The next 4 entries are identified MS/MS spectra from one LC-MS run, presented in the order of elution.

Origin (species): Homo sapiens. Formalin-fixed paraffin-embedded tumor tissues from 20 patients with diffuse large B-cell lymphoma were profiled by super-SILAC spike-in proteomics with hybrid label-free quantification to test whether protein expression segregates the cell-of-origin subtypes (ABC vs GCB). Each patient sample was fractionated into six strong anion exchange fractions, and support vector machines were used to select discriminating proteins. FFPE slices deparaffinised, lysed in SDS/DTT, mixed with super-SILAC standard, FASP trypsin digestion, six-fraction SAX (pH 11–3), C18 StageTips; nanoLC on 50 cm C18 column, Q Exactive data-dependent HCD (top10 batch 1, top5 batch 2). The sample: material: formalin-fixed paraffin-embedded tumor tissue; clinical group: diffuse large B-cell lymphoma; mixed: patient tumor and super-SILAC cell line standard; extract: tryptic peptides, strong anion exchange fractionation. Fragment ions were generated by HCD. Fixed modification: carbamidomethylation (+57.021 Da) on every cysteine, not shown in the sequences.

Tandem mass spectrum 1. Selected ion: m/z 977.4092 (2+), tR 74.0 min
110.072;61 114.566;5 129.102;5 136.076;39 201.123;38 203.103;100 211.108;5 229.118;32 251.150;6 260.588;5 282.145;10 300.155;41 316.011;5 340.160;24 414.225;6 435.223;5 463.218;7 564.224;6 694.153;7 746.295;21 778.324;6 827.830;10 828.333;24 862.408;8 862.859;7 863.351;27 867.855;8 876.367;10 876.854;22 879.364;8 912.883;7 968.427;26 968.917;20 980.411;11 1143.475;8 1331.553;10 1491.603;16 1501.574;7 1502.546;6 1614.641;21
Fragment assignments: y2 (203.10), Imm-H (110.07), b3 (300.16), Imm-Y (136.08), a2 (201.12), b2 (229.12), y14^2 (863.35), y3 (340.16), y12^2 (746.30), b13 (1614.64), y12 (1491.60), y8 (980.41), b3-18 (282.15), y13^2 (827.83), y11 (1331.55), b14^2 (876.37), y7 (879.36), y9 (1143.48), b12 (1501.57), b4 (463.22), y15^2 (912.88), int(IH) (251.15), a4 (435.22), b2-18 (211.11)
Matches:
- EVAYCSTYTHCEIHPS - 0.99

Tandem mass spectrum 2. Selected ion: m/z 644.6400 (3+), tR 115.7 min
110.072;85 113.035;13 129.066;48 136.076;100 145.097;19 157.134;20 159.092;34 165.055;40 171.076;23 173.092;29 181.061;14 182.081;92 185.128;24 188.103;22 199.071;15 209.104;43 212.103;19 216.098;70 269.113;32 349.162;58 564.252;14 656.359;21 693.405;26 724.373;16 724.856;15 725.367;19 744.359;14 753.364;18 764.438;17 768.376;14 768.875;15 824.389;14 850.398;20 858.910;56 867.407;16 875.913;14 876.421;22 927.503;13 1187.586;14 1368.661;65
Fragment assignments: Imm-Y (136.08), y1 (182.08), Imm-H (110.07), b2 (216.10), y11 (1368.66), int(PNH) (349.16), y14^2 (858.91), Imm-W (159.09), y2 (269.11), a2 (188.10), b15^2 13C (876.42), y14-17^2 (850.40), int(NP) (212.10), y12^2 (753.36), b15-17^2 (867.41), b2-17 (199.07), y12-18^2 (744.36), b5 (564.25), b15^2 (875.91)
Matches:
- TNPNHPTLWRPEYGSY - 0.90

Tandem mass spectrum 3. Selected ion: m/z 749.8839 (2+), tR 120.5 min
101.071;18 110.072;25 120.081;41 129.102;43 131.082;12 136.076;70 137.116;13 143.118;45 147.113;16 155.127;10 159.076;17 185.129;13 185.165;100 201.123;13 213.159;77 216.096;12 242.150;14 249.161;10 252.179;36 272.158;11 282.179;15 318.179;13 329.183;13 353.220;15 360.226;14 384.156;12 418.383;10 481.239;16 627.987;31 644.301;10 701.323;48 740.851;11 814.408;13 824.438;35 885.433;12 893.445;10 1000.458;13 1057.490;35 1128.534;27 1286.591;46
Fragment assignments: a2 (185.17), b2 (213.16), Imm-Y (136.08), y6 (701.32), y13 (1286.59), y1-18 (129.10), y10 (1057.49), y11 (1128.53), int(SA) (159.08), y4 (481.24), y1 (147.11), b4-18 (353.22), b3-18 (282.18), int(ALG) (242.15), y7 (814.41), int(LS) (201.12), y9 (1000.46), y3 (318.18), int(AL) (185.13), int(SA-28) (131.08), y8 (885.43), int(GYY) (384.16), int(LSA) (272.16), y5 (644.30)
Matches:
- VLSAAGDALGYYNGK - 0.99

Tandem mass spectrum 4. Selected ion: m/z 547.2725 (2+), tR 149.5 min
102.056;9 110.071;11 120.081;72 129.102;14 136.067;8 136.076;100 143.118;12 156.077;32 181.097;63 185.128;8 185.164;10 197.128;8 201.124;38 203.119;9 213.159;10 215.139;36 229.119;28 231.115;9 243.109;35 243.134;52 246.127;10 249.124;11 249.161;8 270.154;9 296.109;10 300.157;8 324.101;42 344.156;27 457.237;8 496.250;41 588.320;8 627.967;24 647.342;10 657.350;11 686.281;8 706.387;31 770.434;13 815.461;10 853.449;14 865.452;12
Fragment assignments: Imm-Y (136.08), b2 (324.10), y2 (243.11), y1 (156.08), y3 (344.16), y7 (770.43), Imm-H (110.07), y6 (657.35), a2 (296.11), y4 (457.24)
Matches:
- YCLSILTSH - 0.99